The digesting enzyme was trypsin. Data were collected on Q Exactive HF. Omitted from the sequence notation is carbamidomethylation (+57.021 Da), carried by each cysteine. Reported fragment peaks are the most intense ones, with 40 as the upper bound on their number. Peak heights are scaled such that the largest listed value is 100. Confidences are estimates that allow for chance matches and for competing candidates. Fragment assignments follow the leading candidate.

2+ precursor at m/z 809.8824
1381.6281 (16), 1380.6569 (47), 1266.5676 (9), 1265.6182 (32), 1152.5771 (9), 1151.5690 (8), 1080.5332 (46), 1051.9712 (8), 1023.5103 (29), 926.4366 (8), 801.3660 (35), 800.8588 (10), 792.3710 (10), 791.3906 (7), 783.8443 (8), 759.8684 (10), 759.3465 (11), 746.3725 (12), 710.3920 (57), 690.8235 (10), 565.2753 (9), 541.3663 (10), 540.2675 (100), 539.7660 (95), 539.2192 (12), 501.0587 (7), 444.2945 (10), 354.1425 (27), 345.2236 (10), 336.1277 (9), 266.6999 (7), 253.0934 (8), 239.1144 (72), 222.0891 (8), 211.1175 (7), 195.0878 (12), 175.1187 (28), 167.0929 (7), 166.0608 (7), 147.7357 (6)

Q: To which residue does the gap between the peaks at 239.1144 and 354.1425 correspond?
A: The gap amounts to 115.0281; the matching residue is aspartate (D) at residue mass 115.0269.

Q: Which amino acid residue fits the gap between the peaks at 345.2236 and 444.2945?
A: Observed 99.0709, residue mass 99.0684, matched to valine (V).

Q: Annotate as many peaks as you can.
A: {"y(1)": 175.1187, "y(3)": 345.2236, "y(4)": 444.2945, "y(6)": 710.3920, "y(9)": 1023.5103, "y(10)": 1080.5332, "y(11)": 1151.5690, "y(12)": 1265.6182, "y(13)": 1380.6569, "y(13)^2+": 690.8235, "y(14)^2+": 759.3465, "b(2)": 239.1144, "b(3)": 354.1425, "b(5)": 539.2192, "b(3)-18": 336.1277, "a(2)": 211.1175, "parent-17^2+": 801.3660, "int HD": 253.0934, "y(11) isotope": 1152.5771}

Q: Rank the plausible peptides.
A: THDNAGPTDHEVGIR [0.99]

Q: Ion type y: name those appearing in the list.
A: y1, y3, y4, y6, y9, y10, y11, y12, y13 and y14.